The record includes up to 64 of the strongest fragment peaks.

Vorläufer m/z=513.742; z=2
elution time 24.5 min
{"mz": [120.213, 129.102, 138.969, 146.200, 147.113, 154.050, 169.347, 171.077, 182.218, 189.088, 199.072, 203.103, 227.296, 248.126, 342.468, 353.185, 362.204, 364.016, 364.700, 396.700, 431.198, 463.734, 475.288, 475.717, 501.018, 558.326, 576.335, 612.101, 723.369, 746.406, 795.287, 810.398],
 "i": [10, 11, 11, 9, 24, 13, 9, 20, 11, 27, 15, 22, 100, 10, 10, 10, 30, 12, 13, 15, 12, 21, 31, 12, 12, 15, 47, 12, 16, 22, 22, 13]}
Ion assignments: 147.113 (y1 +K) | 362.204 (y4 +SGA) | 475.288 (y5 +L) | 576.335 (y6 +T) | 723.369 (y7 +M[+15.9949]) | 810.398 (y8 +S) | 129.102 (y1-H2O) | 558.326 (y6-H2O) | 353.185 (y7-H2O 2+) | 746.406 (y8-CH4SO) | 396.700 (y8-H2O 2+) | 199.072 (b2-H2O) | 189.088 (a2)
Match: ESSM[+15.9949]TLSGAK
Assignment confidence: very strong
Mods: oxidation on M4
Backbone bonds with an ion: 6 of 9
Precursor neutral mass: 1025.469 Da
Order not fixed by the main ion series: E1-S2, S7-A9

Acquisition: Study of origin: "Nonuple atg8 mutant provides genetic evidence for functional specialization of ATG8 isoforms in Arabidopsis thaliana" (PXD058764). In terms of species, the sample is from Arabidopsis thaliana. Sample details: strain: Col-0; material: seedlings, 7-day-old; extract: streptavidin pull-down of biotinylated proteins, on-bead trypsin digest. The proteins had been digested by trypsin. For these measurements the instrument was Orbitrap Exploris 480 and fragmentation was done by HCD.